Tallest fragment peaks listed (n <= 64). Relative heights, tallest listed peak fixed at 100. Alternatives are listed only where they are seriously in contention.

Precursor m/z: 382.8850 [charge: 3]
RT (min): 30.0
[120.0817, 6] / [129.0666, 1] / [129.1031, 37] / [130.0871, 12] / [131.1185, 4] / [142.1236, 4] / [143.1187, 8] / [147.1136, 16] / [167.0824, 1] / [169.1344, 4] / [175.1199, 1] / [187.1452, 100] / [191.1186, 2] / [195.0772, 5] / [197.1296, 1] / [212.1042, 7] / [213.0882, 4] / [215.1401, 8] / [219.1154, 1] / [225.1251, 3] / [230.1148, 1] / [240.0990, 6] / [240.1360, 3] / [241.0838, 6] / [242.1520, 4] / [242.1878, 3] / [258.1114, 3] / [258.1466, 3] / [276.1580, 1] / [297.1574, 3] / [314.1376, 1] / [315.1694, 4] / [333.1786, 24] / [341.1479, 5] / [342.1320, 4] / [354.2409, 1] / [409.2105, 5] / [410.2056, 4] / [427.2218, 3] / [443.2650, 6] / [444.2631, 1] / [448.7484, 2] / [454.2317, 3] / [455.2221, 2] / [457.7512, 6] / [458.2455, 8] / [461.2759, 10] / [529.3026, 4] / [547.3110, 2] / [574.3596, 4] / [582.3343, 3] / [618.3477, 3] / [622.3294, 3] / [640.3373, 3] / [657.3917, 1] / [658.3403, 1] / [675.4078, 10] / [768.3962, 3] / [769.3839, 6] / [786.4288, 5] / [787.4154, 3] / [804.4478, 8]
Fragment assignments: y1 at 147.1136, y2 at 276.1580, y3 at 333.1786, y4 at 461.2759, y5 at 574.3596, y6 at 675.4078, y7 at 804.4478, b2 at 215.1401, y1-H2O at 129.1031, y1-NH3 at 130.0871, y2-H2O at 258.1466, y3-H2O at 315.1694, y4-H2O at 443.2650, y6-H2O at 657.3917, y8-H2O(2+) at 457.7512, y8-NH3(2+) at 458.2455, b2-H2O at 197.1296, b4-H2O at 454.2317, a2 at 187.1452, internal QE-CO at 230.1148, internal QE-H2O at 240.0990, internal LQ at 242.1520, internal LK at 242.1878, internal QE at 258.1114
Proposed sequence: TLQETLKGEK (99%)
Calculated monoisotopic mass: 1145.6292 Da
Error: +3.5 ppm
Explained intensity: 69%
Observed mass: 1145.633 Da

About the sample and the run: Sample from Homo sapiens. Note that fragmentation was by HCD.